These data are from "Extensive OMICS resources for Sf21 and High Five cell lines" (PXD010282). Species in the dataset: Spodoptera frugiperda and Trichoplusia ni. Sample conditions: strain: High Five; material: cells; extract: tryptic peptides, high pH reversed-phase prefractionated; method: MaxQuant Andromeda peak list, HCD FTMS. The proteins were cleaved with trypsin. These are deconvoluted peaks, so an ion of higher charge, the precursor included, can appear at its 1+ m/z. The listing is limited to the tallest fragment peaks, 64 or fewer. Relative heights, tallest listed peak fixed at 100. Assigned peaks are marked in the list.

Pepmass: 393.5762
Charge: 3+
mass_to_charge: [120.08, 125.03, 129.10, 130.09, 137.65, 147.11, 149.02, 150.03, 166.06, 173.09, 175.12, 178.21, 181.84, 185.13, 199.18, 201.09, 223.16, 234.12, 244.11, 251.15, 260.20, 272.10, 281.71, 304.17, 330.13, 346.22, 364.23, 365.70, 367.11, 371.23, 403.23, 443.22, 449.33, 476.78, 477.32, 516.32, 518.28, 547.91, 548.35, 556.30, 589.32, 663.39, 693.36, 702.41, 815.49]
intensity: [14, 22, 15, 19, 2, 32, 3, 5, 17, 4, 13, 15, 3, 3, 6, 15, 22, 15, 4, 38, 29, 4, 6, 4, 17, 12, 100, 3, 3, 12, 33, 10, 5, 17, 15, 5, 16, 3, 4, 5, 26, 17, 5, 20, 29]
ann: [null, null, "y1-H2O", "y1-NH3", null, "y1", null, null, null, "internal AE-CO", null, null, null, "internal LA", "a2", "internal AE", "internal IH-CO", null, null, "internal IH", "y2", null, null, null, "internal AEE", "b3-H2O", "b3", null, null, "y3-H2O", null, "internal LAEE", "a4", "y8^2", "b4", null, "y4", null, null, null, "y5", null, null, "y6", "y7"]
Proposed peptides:
  LIHILAEELK: confident, 99%
Mods: none
Calculated monoisotopic mass: 1177.7071 Da
Error: -0.2 ppm
Intensity explained: 69%
Backbone bonds with an ion: 7 of 9
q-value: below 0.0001
Protein match: Protein FAM98A (LOC113505056, A0A7E5WRW4)
Protein positions: 40-49
Protein's organism: Trichoplusia ni
Observed mass: 1177.707 Da
Order not fixed by the main ion series: none